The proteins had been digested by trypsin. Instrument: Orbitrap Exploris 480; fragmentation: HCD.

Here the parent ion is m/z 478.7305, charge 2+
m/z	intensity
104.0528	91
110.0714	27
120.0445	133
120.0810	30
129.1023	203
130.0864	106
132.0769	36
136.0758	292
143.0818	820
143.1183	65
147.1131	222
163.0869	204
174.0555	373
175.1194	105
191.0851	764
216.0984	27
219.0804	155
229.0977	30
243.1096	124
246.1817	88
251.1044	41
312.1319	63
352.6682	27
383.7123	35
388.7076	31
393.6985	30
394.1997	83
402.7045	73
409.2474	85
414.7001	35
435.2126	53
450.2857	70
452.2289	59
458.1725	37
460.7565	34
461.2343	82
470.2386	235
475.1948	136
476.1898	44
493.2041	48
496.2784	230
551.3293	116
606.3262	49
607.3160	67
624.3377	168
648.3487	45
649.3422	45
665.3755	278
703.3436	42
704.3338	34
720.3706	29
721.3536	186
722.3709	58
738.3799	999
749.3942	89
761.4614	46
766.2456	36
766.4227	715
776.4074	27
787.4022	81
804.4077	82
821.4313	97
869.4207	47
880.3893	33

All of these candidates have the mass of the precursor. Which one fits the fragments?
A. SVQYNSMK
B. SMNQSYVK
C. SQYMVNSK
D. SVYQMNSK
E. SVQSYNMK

B, SMNQSYVK. Counting the matched b and y ions gives 3 for A, 9 for B, 4 for C, 3 for D and 3 for E.

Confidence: 99%
Interpreted peaks:
104.0528: Imm-M
129.1023: y(1)-H2O+
130.0864: y(1)-NH3+
136.0758: Imm-Y
147.1131: y(1)+
191.0851: a(2)+
216.0984: internal QS
219.0804: b(2)+
243.1096: internal NQ
246.1817: y(2)+
251.1044: internal SY
409.2474: y(3)+
435.2126: y(7)++
493.2041: internal NQSY
496.2784: y(4)+
606.3262: y(5)-H2O+
607.3160: y(5)-NH3+
624.3377: y(5)+
720.3706: y(6)-H2O+
721.3536: y(6)-NH3+
738.3799: y(6)+
869.4207: y(7)+